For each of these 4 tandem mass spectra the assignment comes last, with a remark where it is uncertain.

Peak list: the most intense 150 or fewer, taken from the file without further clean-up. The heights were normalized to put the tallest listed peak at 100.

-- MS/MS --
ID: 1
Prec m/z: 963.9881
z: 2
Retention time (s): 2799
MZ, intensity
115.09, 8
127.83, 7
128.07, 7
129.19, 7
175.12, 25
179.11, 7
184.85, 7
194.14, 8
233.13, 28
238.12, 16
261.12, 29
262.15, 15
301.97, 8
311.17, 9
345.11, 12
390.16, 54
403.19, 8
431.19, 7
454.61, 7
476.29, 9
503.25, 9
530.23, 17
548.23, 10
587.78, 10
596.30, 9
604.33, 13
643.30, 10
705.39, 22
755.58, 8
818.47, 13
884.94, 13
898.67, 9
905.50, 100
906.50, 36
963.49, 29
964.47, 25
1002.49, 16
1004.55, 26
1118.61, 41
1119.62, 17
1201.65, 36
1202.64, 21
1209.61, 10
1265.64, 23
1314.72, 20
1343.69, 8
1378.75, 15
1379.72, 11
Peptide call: GTPYEIM[+15.9949]NVSLTQTLSR picked at isotope +1 (99%)
Mods: oxidation on M7; Residues the ladder does not order: G1-E5, T14-L15
Peak labels: 175.12 = y1, 233.13 = internal PY-CO, 238.12 = b3-H2O, 261.12 = internal PY, 262.15 = y2, 390.16 = internal PYE, 476.29 = y4, 503.25 = internal PYEI, 530.23 = b5-H2O, 548.23 = b5, 604.33 = y5, 643.30 = b6-H2O, 705.39 = y6, 818.47 = y7, 905.50 = y8, 1004.55 = y9, 1118.61 = y10, 1119.62 = y10 isotope, 1201.65 = y11-CH4SO, 1265.64 = y11, 1378.75 = y12

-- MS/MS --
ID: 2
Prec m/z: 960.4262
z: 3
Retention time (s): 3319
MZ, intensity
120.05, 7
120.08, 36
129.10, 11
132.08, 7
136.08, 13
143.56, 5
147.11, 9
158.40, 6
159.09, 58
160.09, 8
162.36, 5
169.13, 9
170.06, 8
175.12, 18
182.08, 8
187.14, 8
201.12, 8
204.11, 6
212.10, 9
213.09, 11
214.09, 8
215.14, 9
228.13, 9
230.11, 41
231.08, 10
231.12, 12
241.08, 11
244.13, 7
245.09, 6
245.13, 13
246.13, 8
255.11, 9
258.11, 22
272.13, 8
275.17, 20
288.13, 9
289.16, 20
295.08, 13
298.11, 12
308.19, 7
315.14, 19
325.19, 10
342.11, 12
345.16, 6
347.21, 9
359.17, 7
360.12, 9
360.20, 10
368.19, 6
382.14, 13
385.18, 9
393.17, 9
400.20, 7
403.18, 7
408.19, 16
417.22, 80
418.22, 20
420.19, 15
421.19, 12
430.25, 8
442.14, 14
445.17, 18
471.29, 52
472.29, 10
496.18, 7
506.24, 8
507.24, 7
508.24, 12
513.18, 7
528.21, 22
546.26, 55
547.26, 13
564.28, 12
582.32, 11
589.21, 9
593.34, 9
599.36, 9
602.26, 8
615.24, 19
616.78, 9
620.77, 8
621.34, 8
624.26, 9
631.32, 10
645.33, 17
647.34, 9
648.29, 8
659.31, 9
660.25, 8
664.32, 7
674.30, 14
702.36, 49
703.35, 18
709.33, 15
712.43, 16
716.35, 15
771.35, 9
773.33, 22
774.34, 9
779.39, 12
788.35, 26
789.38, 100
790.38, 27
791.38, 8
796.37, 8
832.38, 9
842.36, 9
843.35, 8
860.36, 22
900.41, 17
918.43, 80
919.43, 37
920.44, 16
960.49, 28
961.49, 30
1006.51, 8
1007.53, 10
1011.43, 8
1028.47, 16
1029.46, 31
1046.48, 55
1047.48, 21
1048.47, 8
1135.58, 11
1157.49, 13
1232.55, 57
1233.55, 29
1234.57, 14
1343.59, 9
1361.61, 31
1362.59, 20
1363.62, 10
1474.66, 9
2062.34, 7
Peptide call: LFMM[+31.9898]FASPAEM[+15.9949]TLEWQESGVEGANR (45%); else LFM[+31.9898]MFASPAEM[+15.9949]TLEWQESGVEGANR (40%)
Peak labels (top candidate): 120.08 = imm(F), 159.09 = imm(W), 160.09 = imm(W) isotope, 175.12 = y1, 187.14 = internal TL-CO, 215.14 = internal TL, 230.11 = internal QE-CO, 231.12 = internal QE-CO isotope, 244.13 = internal SGV, 258.11 = internal QE, 272.13 = y2-NH3, 289.16 = y2, 295.08 = internal MM[+31.9898], 315.14 = internal WQ, 360.20 = y3, 382.14 = internal M[+31.9898]FA, 400.20 = y4-NH3, 417.22 = y4, 418.22 = y4 isotope, 442.14 = internal FMM[+31.9898], 445.17 = internal PAEM[+15.9949], 513.18 = internal MM[+31.9898]FA, 546.26 = y5, 547.26 = y5 isotope, 589.21 = internal FMM[+31.9898]F, 616.78 = y11++, 645.33 = y6, 659.31 = internal PAEM[+15.9949]TL, 702.36 = y7, 773.33 = b6, 774.34 = b6 isotope, 789.38 = y8, 790.38 = y8 isotope, 832.38 = a7, 842.36 = b7-H2O, 860.36 = b7, 900.41 = y9-H2O, 918.43 = y9, 919.43 = y9 isotope, 920.44 = y9 2nd isotope, 1028.47 = b9, 1029.46 = y10-NH3, 1046.48 = y10, 1047.48 = y10 isotope, 1157.49 = b10, 1232.55 = y11, 1233.55 = y11 isotope, 1343.59 = y12-H2O, 1361.61 = y12

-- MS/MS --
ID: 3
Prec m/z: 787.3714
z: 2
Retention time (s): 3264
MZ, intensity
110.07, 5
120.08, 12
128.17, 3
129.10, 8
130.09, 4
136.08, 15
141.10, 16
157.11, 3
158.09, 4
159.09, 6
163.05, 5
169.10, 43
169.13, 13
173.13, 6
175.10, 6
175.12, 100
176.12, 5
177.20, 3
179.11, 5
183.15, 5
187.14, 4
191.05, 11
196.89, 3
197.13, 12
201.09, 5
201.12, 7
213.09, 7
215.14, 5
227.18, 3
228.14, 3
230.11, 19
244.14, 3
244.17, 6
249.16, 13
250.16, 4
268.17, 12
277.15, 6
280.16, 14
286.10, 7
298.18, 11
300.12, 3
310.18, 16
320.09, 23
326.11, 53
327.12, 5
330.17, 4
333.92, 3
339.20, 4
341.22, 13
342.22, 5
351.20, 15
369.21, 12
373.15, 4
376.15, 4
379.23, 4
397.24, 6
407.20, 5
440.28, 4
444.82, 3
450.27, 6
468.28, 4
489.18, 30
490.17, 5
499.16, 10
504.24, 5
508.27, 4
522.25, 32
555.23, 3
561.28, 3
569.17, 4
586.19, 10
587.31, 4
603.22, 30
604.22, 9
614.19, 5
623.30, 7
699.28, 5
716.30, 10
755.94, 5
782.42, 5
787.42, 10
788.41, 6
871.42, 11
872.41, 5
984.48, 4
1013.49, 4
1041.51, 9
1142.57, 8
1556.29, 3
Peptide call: APVTVENFLNYC[+47.9847]R (90%)
Mods: trioxidation on C12; Precursor mass error: +2.5 ppm; Residues the ladder does not order: A1-P2, E6-F8
Peak labels: 120.08 = imm(F), 136.08 = imm(Y), 141.10 = a2, 157.11 = y1-H2O, 158.09 = y1-NH3, 169.10 = b2, 169.13 = internal PV-CO, 173.13 = internal VT-CO, 175.12 = y1, 176.12 = y1 isotope, 197.13 = internal PV, 201.12 = internal VT, 228.14 = internal LN, 250.16 = b3-H2O, 268.17 = b3, 280.16 = internal PVT-H2O, 298.18 = internal PVT, 326.11 = y2, 327.12 = y2 isotope, 330.17 = internal TVE, 341.22 = a4, 342.22 = a4 isotope, 351.20 = b4-H2O, 369.21 = b4, 397.24 = internal PVTV, 450.27 = b5-H2O, 468.28 = b5, 489.18 = y3, 586.19 = y4-NH3, 603.22 = y4, 604.22 = y4 isotope, 699.28 = y5-NH3, 716.30 = y5

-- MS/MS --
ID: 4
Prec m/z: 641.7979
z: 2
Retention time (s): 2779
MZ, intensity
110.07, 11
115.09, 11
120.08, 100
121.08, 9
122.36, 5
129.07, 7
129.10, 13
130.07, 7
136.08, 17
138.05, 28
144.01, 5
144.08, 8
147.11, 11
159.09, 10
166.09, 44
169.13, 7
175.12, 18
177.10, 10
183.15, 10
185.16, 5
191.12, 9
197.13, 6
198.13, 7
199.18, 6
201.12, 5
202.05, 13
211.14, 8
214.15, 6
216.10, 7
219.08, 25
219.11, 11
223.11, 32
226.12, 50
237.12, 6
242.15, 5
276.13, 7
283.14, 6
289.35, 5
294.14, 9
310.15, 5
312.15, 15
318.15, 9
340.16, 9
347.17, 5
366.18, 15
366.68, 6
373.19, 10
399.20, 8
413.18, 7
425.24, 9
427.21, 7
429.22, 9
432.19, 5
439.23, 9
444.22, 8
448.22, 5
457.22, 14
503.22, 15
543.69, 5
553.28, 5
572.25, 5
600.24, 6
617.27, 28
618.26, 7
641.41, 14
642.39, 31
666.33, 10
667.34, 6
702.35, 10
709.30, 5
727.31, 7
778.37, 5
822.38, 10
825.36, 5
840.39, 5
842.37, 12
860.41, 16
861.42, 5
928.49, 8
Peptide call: AM[+15.9949]VGGANPQFAGF (99%)
Mods: oxidation on M2; Precursor mass error: +0.0 ppm; Peptide ends: one end was not made by the enzyme; Residues the ladder does not order: A1-M2, P8-Q9
Peak labels: 120.08 = imm(F), 121.08 = imm(F) isotope, 166.09 = y1, 219.08 = b2, 223.11 = y2, 276.13 = y3-H2O, 283.14 = internal ANP, 294.14 = y3, 318.15 = b3, 340.16 = internal NPQ, 347.17 = internal QFA, 373.19 = internal PQF, 432.19 = b5, 439.23 = b6-CH4SO, 444.22 = internal PQFA, 503.22 = b6, 600.24 = b7-NH3, 617.27 = b7, 666.33 = y6, 825.36 = b9-NH3, 842.37 = b9

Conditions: Digestion: trypsin. Acquired on Q Exactive with HCD.